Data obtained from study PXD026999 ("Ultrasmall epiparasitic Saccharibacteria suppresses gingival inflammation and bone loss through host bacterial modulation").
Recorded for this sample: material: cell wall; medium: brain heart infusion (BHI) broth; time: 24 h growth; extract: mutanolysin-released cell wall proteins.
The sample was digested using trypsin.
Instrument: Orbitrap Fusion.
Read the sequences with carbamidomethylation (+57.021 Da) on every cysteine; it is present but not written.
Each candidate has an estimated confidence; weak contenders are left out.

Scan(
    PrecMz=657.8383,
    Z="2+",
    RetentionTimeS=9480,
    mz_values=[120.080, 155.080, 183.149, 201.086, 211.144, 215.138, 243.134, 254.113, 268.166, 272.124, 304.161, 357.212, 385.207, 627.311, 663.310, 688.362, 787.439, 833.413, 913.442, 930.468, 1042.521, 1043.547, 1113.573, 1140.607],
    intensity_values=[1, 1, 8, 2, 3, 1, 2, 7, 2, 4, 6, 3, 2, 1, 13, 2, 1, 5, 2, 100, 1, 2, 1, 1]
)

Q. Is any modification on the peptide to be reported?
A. Modifications to report: none.

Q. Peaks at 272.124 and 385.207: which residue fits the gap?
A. The gap comes to 113.083. The residue that fits is leucine or isoleucine (L/I), residue mass 113.084.

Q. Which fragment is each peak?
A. 120.080 (immonium F), 155.080 (internal PG), 183.149 (internal PI-CO), 211.144 (internal PI), 254.113 (b_3-H2O), 268.166 (internal IPG), 272.124 (b_3), 304.161 (y_2), 357.212 (a_4), 385.207 (b_4), 627.311 (internal PGLPFD), 663.310 (y_5), 833.413 (y_7), 913.442 (y_8-NH3), 930.468 (y_8), 1043.547 (y_9), 1140.607 (y_10)

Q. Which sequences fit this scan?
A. SSPIPGLPFDER (confident)

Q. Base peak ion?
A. You are looking at y_8 at m/z 930.468, which corresponds to the last 8 residues (PGLPFDER), charge 1+.

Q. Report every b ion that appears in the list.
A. b3 and b4.